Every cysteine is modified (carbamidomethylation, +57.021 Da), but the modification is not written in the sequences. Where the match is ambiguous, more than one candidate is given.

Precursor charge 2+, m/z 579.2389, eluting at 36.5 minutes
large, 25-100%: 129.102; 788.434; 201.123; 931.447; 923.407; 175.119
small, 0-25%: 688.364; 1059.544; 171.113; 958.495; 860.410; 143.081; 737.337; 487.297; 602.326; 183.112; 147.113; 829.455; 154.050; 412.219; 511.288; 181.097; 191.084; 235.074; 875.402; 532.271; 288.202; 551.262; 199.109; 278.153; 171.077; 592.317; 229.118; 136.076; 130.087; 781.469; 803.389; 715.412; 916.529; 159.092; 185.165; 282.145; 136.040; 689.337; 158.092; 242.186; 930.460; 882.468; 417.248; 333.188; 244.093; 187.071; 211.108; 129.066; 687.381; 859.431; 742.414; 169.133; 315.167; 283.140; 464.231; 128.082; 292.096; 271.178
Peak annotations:
923.407 → y8+
175.119 → y1+
737.337 → y6+
235.074 → b2+
551.262 → y5+
171.077 → b2-CH4SO+
159.092 → imm W
158.092 → y1-NH3+
333.188 → y3+
464.231 → y4+
292.096 → b3+
Putative IDs:
1) SM[Oxidation]GEWSMASR	90%
Molecular formula: C46H72N14O17S2; Monoisotopic mass: 1156.4641 Da; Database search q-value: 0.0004; Protein's organism: Cupriavidus metallidurans; Neutral mass: 1156.463 Da; Order not fixed by the main ion series: S1-M2, A8-S9

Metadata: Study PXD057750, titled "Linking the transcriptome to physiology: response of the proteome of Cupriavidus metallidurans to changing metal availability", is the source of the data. Species of origin: Cupriavidus metallidurans CH34. enzyme=trypsin. Data were collected with HCD fragmentation on Orbitrap Exploris 480.